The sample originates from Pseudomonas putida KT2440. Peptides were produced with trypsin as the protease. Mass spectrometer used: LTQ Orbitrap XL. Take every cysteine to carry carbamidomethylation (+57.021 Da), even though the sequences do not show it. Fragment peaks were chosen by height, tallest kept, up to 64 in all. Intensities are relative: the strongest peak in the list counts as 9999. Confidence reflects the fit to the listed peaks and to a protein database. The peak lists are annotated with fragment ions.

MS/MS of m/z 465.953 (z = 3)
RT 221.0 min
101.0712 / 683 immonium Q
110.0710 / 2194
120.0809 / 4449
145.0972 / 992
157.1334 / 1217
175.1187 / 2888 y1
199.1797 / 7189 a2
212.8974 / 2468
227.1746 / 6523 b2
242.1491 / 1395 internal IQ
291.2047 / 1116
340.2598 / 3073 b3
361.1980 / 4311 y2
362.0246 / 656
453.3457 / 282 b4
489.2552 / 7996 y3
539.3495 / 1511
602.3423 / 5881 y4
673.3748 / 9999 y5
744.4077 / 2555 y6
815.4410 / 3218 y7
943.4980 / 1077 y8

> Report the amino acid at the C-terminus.
Arginine, i.e. R.

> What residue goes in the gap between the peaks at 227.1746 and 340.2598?
Taking the difference yields 113.0852, in agreement with leucine or isoleucine (L/I), residue mass 113.0841.

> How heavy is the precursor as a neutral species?
Result 1394.837 Da; calc: (m/z − 1.00728) × 3.

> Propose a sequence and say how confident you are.
ILLIQAAALQWR
Confidence: 99%

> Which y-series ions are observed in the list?
y1, y2, y3, y4, y5, y6, y7 and y8.